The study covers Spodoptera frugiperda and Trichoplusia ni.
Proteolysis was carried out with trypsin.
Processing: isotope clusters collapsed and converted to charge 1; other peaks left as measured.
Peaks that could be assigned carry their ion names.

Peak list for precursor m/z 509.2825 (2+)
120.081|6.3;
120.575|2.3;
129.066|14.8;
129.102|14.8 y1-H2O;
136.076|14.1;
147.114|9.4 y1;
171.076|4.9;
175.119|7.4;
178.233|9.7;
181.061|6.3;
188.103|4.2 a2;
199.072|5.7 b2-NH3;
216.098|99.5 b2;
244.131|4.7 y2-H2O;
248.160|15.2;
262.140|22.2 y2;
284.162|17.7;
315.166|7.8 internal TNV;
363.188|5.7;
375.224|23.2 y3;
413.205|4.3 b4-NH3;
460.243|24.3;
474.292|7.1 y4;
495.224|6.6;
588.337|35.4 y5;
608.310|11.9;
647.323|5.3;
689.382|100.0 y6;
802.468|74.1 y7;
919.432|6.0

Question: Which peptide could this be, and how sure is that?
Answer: TNITNVLDK
ID confidence: confident
Other candidates: none in contention

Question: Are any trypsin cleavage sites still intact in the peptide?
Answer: It has none.

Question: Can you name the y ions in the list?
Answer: y1, y2, y3, y4, y5, y6 and y7.

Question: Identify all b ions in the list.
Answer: b2.

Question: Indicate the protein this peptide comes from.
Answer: Protein AATF (LOC113506159, A0A7E5WWA5, Trichoplusia ni), residues 264 to 272.